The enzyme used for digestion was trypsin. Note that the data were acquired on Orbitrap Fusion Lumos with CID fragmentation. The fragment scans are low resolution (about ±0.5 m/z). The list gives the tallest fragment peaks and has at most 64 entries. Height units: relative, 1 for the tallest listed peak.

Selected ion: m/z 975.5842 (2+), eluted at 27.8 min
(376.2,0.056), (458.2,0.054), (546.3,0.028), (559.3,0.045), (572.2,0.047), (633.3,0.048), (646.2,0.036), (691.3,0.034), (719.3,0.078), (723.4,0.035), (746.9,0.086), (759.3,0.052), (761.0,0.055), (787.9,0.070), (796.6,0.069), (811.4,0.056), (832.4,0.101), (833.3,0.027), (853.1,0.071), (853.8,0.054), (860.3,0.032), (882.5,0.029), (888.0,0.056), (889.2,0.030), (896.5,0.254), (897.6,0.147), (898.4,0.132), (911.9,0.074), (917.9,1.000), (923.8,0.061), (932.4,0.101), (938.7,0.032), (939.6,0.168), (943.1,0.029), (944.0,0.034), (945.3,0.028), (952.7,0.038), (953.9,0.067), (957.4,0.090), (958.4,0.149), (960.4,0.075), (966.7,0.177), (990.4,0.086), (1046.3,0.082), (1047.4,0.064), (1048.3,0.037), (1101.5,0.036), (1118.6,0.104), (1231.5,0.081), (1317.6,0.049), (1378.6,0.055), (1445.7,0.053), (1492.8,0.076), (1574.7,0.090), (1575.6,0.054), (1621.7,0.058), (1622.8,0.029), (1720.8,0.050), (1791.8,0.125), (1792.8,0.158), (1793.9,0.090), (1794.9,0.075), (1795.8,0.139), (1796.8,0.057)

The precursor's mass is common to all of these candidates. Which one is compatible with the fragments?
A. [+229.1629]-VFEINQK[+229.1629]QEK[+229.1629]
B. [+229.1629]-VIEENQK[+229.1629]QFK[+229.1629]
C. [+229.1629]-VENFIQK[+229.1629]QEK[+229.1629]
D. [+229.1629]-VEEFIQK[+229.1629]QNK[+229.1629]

Answer: C

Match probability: 99%
Identified fragments: 376.2: y1, 633.3: y3, 990.4: y4, 1118.6: y5, 1231.5: y6, 1378.6: y7, 1492.8: y8, 746.9: y8^2, 1621.7: y9, 811.4: y9^2, 458.2: b2, 572.2: b3, 719.3: b4, 832.4: b5, 960.4: b6, 1317.6: b7, 1445.7: b8, 1574.7: b9, 1101.5: y5-NH3, 691.3: a4, 932.4: a6, 966.7: parent-H2O^2, 833.3: b5+i, 1575.6: b9+i, 1622.8: y9+i